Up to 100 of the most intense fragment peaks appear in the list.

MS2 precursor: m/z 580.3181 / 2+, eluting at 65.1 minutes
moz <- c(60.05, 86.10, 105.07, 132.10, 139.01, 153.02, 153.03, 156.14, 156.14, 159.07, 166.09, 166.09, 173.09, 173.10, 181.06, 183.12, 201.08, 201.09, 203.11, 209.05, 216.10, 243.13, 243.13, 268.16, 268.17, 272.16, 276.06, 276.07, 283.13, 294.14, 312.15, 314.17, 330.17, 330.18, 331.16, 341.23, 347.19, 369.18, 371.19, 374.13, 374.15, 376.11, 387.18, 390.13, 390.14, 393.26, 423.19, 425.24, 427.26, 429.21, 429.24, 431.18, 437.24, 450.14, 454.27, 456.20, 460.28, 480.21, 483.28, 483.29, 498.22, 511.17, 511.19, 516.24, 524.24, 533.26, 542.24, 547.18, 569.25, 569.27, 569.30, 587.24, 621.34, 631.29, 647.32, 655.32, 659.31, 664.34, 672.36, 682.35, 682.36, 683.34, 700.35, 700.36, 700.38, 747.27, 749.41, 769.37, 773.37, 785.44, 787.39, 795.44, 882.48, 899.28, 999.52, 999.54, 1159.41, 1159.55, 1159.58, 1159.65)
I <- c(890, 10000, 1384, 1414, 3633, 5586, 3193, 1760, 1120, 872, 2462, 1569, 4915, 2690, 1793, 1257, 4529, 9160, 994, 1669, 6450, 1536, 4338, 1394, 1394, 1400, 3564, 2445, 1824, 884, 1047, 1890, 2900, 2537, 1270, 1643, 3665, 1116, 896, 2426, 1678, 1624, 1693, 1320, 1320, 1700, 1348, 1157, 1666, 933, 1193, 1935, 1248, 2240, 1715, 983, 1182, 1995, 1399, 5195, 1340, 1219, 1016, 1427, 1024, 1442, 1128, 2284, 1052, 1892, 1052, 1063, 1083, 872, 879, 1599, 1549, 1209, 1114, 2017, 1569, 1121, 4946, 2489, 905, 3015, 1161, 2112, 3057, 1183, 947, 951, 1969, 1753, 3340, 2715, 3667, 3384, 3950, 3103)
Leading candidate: AELGTDLLSQL (98%)
Modifications: none
Cleavages seen: 6 of 10
Protein: Structural maintenance of chromosomes protein 3 (SMC3, Q9UQE7)
Protein positions: 779-789
Observed mass: 1158.622 Da
Stretches of unproven order: A1-E2, T5-L7, S9-Q10
Marked peaks: {"y1": 132.10, "y3": 347.19, "y4": 460.28, "b2": 201.08, "b3": 314.17, "b4": 371.19, "b7": 700.35, "y2-NH3": 243.13, "y3-NH3": 330.17, "b6-H2O": 569.25, "b7-H2O": 682.35, "a2": 173.09, "imm L/I": 86.10}

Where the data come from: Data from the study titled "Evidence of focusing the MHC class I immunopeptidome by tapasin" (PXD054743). The sample material stems from Homo sapiens. Sample conditions: strain: LCL 721.220; material: B-lymphoblast cell line; genotype: HLA-B*44:05 with tapasin; extract: MHC class I immunoaffinity purified peptides, acid eluted; fraction: 4. Protease treatment was omitted before the peptides were measured. Mass spectrometer: TripleTOF 5600.